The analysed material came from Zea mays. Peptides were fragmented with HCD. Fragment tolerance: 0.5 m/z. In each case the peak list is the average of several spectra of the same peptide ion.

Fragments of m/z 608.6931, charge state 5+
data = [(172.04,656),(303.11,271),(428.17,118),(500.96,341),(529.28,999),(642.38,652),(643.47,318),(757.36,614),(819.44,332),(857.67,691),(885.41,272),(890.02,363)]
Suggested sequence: GNNSPNTDNGHTDNTASVKDDKDIILQR (high)
Modified residues: none; Theoretical neutral mass: 3038.4289 Da; Backbone bonds with an ion: 9 of 27; Residues whose order the peaks leave open: G1-N2, N3-P5, T7-D20, Q27-R28
Labelled peaks:
303.11	y2
529.28	y4
642.38	y5
757.36	y6
885.41	y7
500.96	y8^2
819.44	y22^3
857.67	y23^3
172.04	b2
890.02	y24^3 or b18-H2O^2
643.47	y5 isotope